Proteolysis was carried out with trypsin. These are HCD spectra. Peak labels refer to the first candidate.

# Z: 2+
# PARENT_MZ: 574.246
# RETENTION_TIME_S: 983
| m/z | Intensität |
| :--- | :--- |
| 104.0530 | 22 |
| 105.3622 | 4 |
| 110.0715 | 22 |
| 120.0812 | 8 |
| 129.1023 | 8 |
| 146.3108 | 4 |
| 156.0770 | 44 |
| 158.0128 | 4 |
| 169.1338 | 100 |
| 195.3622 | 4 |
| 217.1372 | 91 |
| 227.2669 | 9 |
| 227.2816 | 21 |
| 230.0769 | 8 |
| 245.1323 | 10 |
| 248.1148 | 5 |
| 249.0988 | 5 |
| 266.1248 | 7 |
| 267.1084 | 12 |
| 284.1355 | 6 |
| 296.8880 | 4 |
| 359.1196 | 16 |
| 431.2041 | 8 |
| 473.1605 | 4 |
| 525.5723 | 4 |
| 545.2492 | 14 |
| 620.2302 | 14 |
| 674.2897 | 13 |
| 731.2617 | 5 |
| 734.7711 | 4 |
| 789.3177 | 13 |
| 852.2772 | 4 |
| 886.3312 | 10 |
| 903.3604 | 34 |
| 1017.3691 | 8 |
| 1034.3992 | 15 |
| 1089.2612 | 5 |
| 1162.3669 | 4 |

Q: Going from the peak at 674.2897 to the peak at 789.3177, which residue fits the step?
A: The spacing of 115.0280 matches aspartate (D), whose residue mass is 115.0269.

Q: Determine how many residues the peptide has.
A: A total of 9 residues.

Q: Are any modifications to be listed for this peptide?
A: No, nothing to report.

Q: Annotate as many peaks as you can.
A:
- 217.1372: a2+
- 156.0770: y1+
- 903.3604: y7+
- 104.0530: imm(M)
- 110.0715: imm(H)
- 359.1196: internal NDE
- 1034.3992: y8+
- 545.2492: y4+
- 674.2897: y5+
- 789.3177: y6+
- 267.1084: y2-NH3+
- 245.1323: b2+
- 886.3312: y7-NH3+
- 120.0812: imm(F)
- 1017.3691: y8-NH3+
- 431.2041: y3+
- 230.0769: internal ND
- 266.1248: y2-H2O+
- 284.1355: y2+
- 473.1605: internal NDEN

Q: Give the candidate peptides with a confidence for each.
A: IMNDENFQH, probability 99%

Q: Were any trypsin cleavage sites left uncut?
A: No, none.

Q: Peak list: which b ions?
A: b2.

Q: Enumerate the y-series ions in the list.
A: y1, y2, y3, y4, y5, y6, y7 and y8.